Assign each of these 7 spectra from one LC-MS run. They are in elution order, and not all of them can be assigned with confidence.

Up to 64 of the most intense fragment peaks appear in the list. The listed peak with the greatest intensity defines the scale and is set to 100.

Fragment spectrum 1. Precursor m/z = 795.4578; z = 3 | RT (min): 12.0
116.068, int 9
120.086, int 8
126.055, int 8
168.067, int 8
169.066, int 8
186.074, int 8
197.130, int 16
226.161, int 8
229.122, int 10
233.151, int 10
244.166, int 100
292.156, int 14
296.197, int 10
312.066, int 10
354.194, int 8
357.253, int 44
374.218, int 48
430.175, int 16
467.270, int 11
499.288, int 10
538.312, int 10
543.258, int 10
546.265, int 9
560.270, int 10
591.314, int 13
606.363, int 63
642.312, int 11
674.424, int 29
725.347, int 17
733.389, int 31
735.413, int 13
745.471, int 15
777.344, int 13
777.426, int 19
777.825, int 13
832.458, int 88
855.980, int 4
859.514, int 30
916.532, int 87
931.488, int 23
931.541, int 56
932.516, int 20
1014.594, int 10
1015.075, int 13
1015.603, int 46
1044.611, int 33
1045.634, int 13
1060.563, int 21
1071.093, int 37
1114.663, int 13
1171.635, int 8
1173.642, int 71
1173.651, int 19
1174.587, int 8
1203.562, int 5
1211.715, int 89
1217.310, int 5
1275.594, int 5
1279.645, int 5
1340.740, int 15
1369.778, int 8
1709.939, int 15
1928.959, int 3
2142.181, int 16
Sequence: YKGEIAAVVLEPVVGNAGFIIPK, probability 0.99
Mods: none | Calculated mass: 2383.3515 Da | Bonds covered: 14 of 22
Ions assigned:
116.068, int 9 (?)
120.086, int 8 (?)
126.055, int 8 (?)
168.067, int 8 (?)
169.066, int 8 (?)
186.074, int 8 (?)
197.130, int 16 (internal PV)
226.161, int 8 (?)
229.122, int 10 (?)
233.151, int 10 (?)
244.166, int 100 (y2)
292.156, int 14 (?)
296.197, int 10 (internal PVV)
312.066, int 10 (?)
354.194, int 8 (?)
357.253, int 44 (y3)
374.218, int 48 (?)
430.175, int 16 (?)
467.270, int 11 (?)
499.288, int 10 (?)
538.312, int 10 (?)
543.258, int 10 (?)
546.265, int 9 (?)
560.270, int 10 (?)
591.314, int 13 (b5)
606.363, int 63 (y12++)
642.312, int 11 (?)
674.424, int 29 (y6)
725.347, int 17 (?)
733.389, int 31 (b7)
735.413, int 13 (?)
745.471, int 15 (y7)
777.344, int 13 (?)
777.426, int 19 (?)
777.825, int 13 (?)
832.458, int 88 (b8)
855.980, int 4 (b17++)
859.514, int 30 (y8)
916.532, int 87 (y9)
931.488, int 23 (?)
931.541, int 56 (b9)
932.516, int 20 (?)
1014.594, int 10 (?)
1015.075, int 13 (?)
1015.603, int 46 (y10)
1044.611, int 33 (b10)
1045.634, int 13 (?)
1060.563, int 21 (?)
1071.093, int 37 (b21++)
1114.663, int 13 (y11)
1171.635, int 8 (?)
1173.642, int 71 (?)
1173.651, int 19 (b11)
1174.587, int 8 (?)
1203.562, int 5 (?)
1211.715, int 89 (y12)
1217.310, int 5 (?)
1275.594, int 5 (?)
1279.645, int 5 (?)
1340.740, int 15 (y13)
1369.778, int 8 (b13)
1709.939, int 15 (?)
1928.959, int 3 (?)
2142.181, int 16 (?)

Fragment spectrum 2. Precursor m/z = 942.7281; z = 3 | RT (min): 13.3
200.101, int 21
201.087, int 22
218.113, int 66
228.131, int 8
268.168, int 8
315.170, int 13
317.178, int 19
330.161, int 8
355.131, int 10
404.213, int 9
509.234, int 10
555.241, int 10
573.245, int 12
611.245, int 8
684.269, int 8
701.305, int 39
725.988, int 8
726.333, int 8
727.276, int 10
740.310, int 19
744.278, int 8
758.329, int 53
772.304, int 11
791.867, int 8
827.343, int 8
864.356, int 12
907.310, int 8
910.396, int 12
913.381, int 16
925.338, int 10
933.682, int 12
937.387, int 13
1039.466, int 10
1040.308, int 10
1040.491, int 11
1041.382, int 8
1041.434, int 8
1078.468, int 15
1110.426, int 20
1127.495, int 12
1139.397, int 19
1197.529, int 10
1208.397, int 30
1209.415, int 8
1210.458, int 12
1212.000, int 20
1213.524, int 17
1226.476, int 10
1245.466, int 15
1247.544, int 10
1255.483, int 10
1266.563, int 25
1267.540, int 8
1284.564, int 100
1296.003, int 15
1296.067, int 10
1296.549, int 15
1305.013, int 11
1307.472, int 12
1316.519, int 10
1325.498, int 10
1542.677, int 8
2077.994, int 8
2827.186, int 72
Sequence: TVEDQQGPPSSSAPEAS[Phospho]PM[Oxidation]SEDVSVQA, probability 0.98
Mods: phosphorylation on S17 and oxidation on M19 | Calculated mass: 2825.1586 Da | Bonds covered: 13 of 26
Ions assigned:
200.101, int 21 (y2-H2O)
201.087, int 22 (y2-NH3)
218.113, int 66 (y2)
228.131, int 8 (internal VQ)
268.168, int 8 (?)
315.170, int 13 (?)
317.178, int 19 (y3)
330.161, int 8 (b3)
355.131, int 10 (?)
404.213, int 9 (y4)
509.234, int 10 (?)
555.241, int 10 (b5-H2O)
573.245, int 12 (b5)
611.245, int 8 (?)
684.269, int 8 (?)
701.305, int 39 (b6)
725.988, int 8 (?)
726.333, int 8 (?)
727.276, int 10 (?)
740.310, int 19 (b7-H2O)
744.278, int 8 (?)
758.329, int 53 (b7)
772.304, int 11 (?)
791.867, int 8 (?)
827.343, int 8 (?)
864.356, int 12 (?)
907.310, int 8 (?)
910.396, int 12 (?)
913.381, int 16 (?)
925.338, int 10 (?)
933.682, int 12 (?)
937.387, int 13 (?)
1039.466, int 10 (b10)
1040.308, int 10 (?)
1040.491, int 11 (?)
1041.382, int 8 (?)
1041.434, int 8 (?)
1078.468, int 15 (y10)
1110.426, int 20 (?)
1127.495, int 12 (?)
1139.397, int 19 (?)
1197.529, int 10 (?)
1208.397, int 30 (?)
1209.415, int 8 (?)
1210.458, int 12 (?)
1212.000, int 20 (?)
1213.524, int 17 (b12)
1226.476, int 10 (?)
1245.466, int 15 (y11)
1247.544, int 10 (?)
1255.483, int 10 (?)
1266.563, int 25 (b13-H2O)
1267.540, int 8 (b13-NH3)
1284.564, int 100 (b13)
1296.003, int 15 (?)
1296.067, int 10 (?)
1296.549, int 15 (?)
1305.013, int 11 (?)
1307.472, int 12 (?)
1316.519, int 10 (y12)
1325.498, int 10 (?)
1542.677, int 8 (?)
2077.994, int 8 (?)
2827.186, int 72 (?)

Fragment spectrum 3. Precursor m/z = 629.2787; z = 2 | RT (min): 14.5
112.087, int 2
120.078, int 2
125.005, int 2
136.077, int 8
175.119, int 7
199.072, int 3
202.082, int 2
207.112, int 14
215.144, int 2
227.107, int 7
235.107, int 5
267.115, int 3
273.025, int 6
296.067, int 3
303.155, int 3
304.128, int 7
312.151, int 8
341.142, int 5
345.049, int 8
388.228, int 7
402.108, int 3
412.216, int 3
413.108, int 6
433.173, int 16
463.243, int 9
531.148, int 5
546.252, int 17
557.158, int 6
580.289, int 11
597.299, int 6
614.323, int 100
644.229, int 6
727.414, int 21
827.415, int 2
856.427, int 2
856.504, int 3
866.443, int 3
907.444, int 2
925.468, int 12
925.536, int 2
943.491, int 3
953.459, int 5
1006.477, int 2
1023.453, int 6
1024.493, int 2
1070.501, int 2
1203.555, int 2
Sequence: AYS[Phospho]ELPENVR, probability 0.99
Mods: phosphorylation on S3 | Calculated mass: 1256.5438 Da | Bonds covered: 6 of 9
Ions assigned:
112.087, int 2 (Imm-R-NH3)
120.078, int 2 (?)
125.005, int 2 (?)
136.077, int 8 (Imm-Y)
175.119, int 7 (y1)
199.072, int 3 (?)
202.082, int 2 (?)
207.112, int 14 (a2)
215.144, int 2 (?)
227.107, int 7 (?)
235.107, int 5 (b2)
267.115, int 3 (?)
273.025, int 6 (?)
296.067, int 3 (?)
303.155, int 3 (?)
304.128, int 7 (b3-H3PO4)
312.151, int 8 (?)
341.142, int 5 (?)
345.049, int 8 (?)
388.228, int 7 (y3)
402.108, int 3 (b3)
412.216, int 3 (?)
413.108, int 6 (?)
433.173, int 16 (b4-H3PO4)
463.243, int 9 (y8-H3PO4++)
531.148, int 5 (b4)
546.252, int 17 (b5-H3PO4)
557.158, int 6 (?)
580.289, int 11 (precursor-H3PO4++)
597.299, int 6 (y5-NH3)
614.323, int 100 (y5)
644.229, int 6 (b5)
727.414, int 21 (y6)
827.415, int 2 (?)
856.427, int 2 (?)
856.504, int 3 (?)
866.443, int 3 (?)
907.444, int 2 (?)
925.468, int 12 (y8-H3PO4)
925.536, int 2 (?)
943.491, int 3 (?)
953.459, int 5 (?)
1006.477, int 2 (?)
1023.453, int 6 (y8)
1024.493, int 2 (?)
1070.501, int 2 (?)
1203.555, int 2 (?)

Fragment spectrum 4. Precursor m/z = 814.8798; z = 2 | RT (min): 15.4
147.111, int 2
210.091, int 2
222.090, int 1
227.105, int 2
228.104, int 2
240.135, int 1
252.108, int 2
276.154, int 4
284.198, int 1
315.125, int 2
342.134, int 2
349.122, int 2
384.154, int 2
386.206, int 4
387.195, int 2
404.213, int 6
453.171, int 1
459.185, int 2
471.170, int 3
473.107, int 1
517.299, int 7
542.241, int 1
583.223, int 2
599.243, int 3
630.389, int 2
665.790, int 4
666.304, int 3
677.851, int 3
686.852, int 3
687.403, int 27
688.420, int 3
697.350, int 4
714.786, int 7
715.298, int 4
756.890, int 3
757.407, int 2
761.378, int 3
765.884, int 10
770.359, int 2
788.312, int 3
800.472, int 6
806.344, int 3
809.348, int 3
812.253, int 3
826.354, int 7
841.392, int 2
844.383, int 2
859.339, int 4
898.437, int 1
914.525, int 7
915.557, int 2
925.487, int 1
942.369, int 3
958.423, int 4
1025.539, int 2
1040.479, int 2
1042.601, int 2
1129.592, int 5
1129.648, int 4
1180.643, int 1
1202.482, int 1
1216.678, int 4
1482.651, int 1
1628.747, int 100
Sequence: GTSS[Phospho]SSQNIGLLQEK, probability 0.40; or GTSSS[Phospho]SQNIGLLQEK, probability 0.25; or GTSSSS[Phospho]QNIGLLQEK, probability 0.15; or GTS[Phospho]SSSQNIGLLQEK, probability 0.15
Ions assigned, assuming the first:
147.111, int 2 (y1)
210.091, int 2 (?)
222.090, int 1 (?)
227.105, int 2 (?)
228.104, int 2 (?)
240.135, int 1 (?)
252.108, int 2 (?)
276.154, int 4 (y2)
284.198, int 1 (internal IGL)
315.125, int 2 (b4-H3PO4)
342.134, int 2 (?)
349.122, int 2 (?)
384.154, int 2 (?)
386.206, int 4 (y3-H2O)
387.195, int 2 (?)
404.213, int 6 (y3)
453.171, int 1 (?)
459.185, int 2 (?)
471.170, int 3 (?)
473.107, int 1 (?)
517.299, int 7 (y4)
542.241, int 1 (?)
583.223, int 2 (?)
599.243, int 3 (?)
630.389, int 2 (y5)
665.790, int 4 (?)
666.304, int 3 (?)
677.851, int 3 (?)
686.852, int 3 (y13-H3PO4++)
687.403, int 27 (y6)
688.420, int 3 (?)
697.350, int 4 (?)
714.786, int 7 (?)
715.298, int 4 (?)
756.890, int 3 (?)
757.407, int 2 (?)
761.378, int 3 (?)
765.884, int 10 (precursor-H3PO4++)
770.359, int 2 (?)
788.312, int 3 (?)
800.472, int 6 (y7)
806.344, int 3 (?)
809.348, int 3 (?)
812.253, int 3 (b8-NH3)
826.354, int 7 (?)
841.392, int 2 (?)
844.383, int 2 (b9-H3PO4)
859.339, int 4 (?)
898.437, int 1 (?)
914.525, int 7 (y8)
915.557, int 2 (?)
925.487, int 1 (?)
942.369, int 3 (b9)
958.423, int 4 (?)
1025.539, int 2 (?)
1040.479, int 2 (?)
1042.601, int 2 (y9)
1129.592, int 5 (?)
1129.648, int 4 (?)
1180.643, int 1 (?)
1202.482, int 1 (?)
1216.678, int 4 (?)
1482.651, int 1 (b14)
1628.747, int 100 (precursor)

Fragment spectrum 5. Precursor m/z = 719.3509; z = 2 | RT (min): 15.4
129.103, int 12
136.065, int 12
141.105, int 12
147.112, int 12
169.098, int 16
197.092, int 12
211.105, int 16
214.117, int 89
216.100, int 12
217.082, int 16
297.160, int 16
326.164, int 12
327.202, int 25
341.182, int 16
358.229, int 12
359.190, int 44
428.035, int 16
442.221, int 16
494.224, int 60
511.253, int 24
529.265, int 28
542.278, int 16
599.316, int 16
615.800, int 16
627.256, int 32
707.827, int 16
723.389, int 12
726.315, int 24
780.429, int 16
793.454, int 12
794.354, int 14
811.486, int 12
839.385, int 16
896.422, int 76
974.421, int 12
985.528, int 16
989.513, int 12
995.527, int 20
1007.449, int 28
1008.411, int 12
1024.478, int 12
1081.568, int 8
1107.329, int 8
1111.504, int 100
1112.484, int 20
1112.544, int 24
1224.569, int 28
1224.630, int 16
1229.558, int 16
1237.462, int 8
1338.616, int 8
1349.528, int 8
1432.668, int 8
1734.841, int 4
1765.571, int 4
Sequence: VNISQGLVST[Phospho]PDK, probability 0.90; or VNISQGLVS[Phospho]TPDK, probability 0.10
Mods: phosphorylation on T10 | Calculated mass: 1436.6912 Da | Bonds covered: 9 of 12
Ions assigned, assuming the first:
129.103, int 12 (y1-H2O)
136.065, int 12 (?)
141.105, int 12 (?)
147.112, int 12 (y1)
169.098, int 16 (?)
197.092, int 12 (b2-NH3)
211.105, int 16 (?)
214.117, int 89 (b2)
216.100, int 12 (?)
217.082, int 16 (?)
297.160, int 16 (?)
326.164, int 12 (?)
327.202, int 25 (b3)
341.182, int 16 (y3-H2O)
358.229, int 12 (?)
359.190, int 44 (y3)
428.035, int 16 (?)
442.221, int 16 (y4-H3PO4)
494.224, int 60 (?)
511.253, int 24 (?)
529.265, int 28 (y5-H3PO4)
542.278, int 16 (?)
599.316, int 16 (b6)
615.800, int 16 (?)
627.256, int 32 (?)
707.827, int 16 (?)
723.389, int 12 (?)
726.315, int 24 (y6)
780.429, int 16 (?)
793.454, int 12 (b8-H2O)
794.354, int 14 (?)
811.486, int 12 (?)
839.385, int 16 (y7)
896.422, int 76 (y8)
974.421, int 12 (?)
985.528, int 16 (?)
989.513, int 12 (?)
995.527, int 20 (?)
1007.449, int 28 (y9-NH3)
1008.411, int 12 (?)
1024.478, int 12 (y9)
1081.568, int 8 (?)
1107.329, int 8 (?)
1111.504, int 100 (y10)
1112.484, int 20 (?)
1112.544, int 24 (?)
1224.569, int 28 (y11)
1224.630, int 16 (?)
1229.558, int 16 (?)
1237.462, int 8 (?)
1338.616, int 8 (y12)
1349.528, int 8 (?)
1432.668, int 8 (?)
1734.841, int 4 (?)
1765.571, int 4 (?)

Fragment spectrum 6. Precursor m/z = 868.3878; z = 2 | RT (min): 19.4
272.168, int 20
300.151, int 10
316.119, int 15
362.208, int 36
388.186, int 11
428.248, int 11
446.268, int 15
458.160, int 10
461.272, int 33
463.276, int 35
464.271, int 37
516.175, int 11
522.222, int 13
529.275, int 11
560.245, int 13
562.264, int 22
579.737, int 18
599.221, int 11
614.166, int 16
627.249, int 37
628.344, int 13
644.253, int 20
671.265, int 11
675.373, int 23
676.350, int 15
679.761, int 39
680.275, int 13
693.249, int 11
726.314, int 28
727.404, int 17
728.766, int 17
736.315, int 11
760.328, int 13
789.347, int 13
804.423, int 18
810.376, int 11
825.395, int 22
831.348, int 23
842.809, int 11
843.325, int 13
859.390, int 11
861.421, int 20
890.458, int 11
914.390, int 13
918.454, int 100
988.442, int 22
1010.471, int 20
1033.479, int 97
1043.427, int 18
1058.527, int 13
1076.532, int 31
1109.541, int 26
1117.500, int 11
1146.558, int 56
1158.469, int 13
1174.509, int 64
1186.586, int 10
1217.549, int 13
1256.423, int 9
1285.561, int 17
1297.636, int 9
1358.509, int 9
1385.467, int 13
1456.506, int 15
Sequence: SAFQQGEYVVTSS[Phospho]PR, probability 0.85; or SAFQQGEYVVTS[Phospho]SPR, probability 0.10
Mods: phosphorylation on S13 | Calculated mass: 1734.7614 Da | Bonds covered: 8 of 14
Ions assigned, assuming the first:
272.168, int 20 (y2)
300.151, int 10 (?)
316.119, int 15 (?)
362.208, int 36 (internal YVV)
388.186, int 11 (?)
428.248, int 11 (?)
446.268, int 15 (?)
458.160, int 10 (?)
461.272, int 33 (?)
463.276, int 35 (?)
464.271, int 37 (?)
516.175, int 11 (?)
522.222, int 13 (?)
529.275, int 11 (y5-H3PO4)
560.245, int 13 (?)
562.264, int 22 (b5)
579.737, int 18 (?)
599.221, int 11 (?)
614.166, int 16 (?)
627.249, int 37 (y5)
628.344, int 13 (y6-H3PO4)
644.253, int 20 (?)
671.265, int 11 (?)
675.373, int 23 (?)
676.350, int 15 (?)
679.761, int 39 (?)
680.275, int 13 (?)
693.249, int 11 (?)
726.314, int 28 (y6)
727.404, int 17 (y7-H3PO4)
728.766, int 17 (?)
736.315, int 11 (?)
760.328, int 13 (?)
789.347, int 13 (y13++)
804.423, int 18 (?)
810.376, int 11 (?)
825.395, int 22 (y7)
831.348, int 23 (?)
842.809, int 11 (?)
843.325, int 13 (?)
859.390, int 11 (precursor-H2O++)
861.421, int 20 (?)
890.458, int 11 (y8-H3PO4)
914.390, int 13 (?)
918.454, int 100 (?)
988.442, int 22 (y8)
1010.471, int 20 (b9)
1033.479, int 97 (?)
1043.427, int 18 (?)
1058.527, int 13 (?)
1076.532, int 31 (y10-H3PO4)
1109.541, int 26 (b10)
1117.500, int 11 (y9)
1146.558, int 56 (?)
1158.469, int 13 (?)
1174.509, int 64 (y10)
1186.586, int 10 (?)
1217.549, int 13 (?)
1256.423, int 9 (?)
1285.561, int 17 (y11-NH3)
1297.636, int 9 (?)
1358.509, int 9 (?)
1385.467, int 13 (?)
1456.506, int 15 (?)

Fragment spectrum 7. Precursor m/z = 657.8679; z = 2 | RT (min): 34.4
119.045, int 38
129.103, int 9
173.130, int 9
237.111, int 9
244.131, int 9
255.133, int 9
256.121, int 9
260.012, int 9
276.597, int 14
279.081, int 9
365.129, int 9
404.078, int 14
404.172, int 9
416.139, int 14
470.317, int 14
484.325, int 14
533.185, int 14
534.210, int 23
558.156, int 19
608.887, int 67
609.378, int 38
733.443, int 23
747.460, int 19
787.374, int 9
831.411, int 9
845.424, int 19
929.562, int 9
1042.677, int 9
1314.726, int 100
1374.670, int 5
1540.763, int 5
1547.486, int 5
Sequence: SLLRPPS[Phospho]PVLR, probability 0.90
Mods: phosphorylation on S7 | Calculated mass: 1313.7221 Da | Bonds covered: 2 of 10
Ions assigned:
119.045, int 38 (?)
129.103, int 9 (?)
173.130, int 9 (a2)
237.111, int 9 (?)
244.131, int 9 (?)
255.133, int 9 (?)
256.121, int 9 (?)
260.012, int 9 (?)
276.597, int 14 (?)
279.081, int 9 (?)
365.129, int 9 (?)
404.078, int 14 (?)
404.172, int 9 (?)
416.139, int 14 (?)
470.317, int 14 (b4)
484.325, int 14 (y4)
533.185, int 14 (?)
534.210, int 23 (?)
558.156, int 19 (?)
608.887, int 67 (precursor-H3PO4++)
609.378, int 38 (?)
733.443, int 23 (b7-H3PO4)
747.460, int 19 (y7-H3PO4)
787.374, int 9 (?)
831.411, int 9 (b7)
845.424, int 19 (y7)
929.562, int 9 (b9-H3PO4)
1042.677, int 9 (?)
1314.726, int 100 (precursor)
1374.670, int 5 (?)
1540.763, int 5 (?)
1547.486, int 5 (?)

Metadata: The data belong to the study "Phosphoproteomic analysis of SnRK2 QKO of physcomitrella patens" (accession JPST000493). The study looks for phosphoproteins that act downstream of SnRK2 protein kinases in abscisic acid (ABA) signalling in the moss Physcomitrella patens. Phosphoproteomes of a SnRK2 quadruple knockout mutant were measured by label-free LC-MS/MS, presumably alongside wild type. Recorded for this sample: organism: Physcomitrella patens. Cleaved with trypsin. Instrument for these spectra: TripleTOF 5600.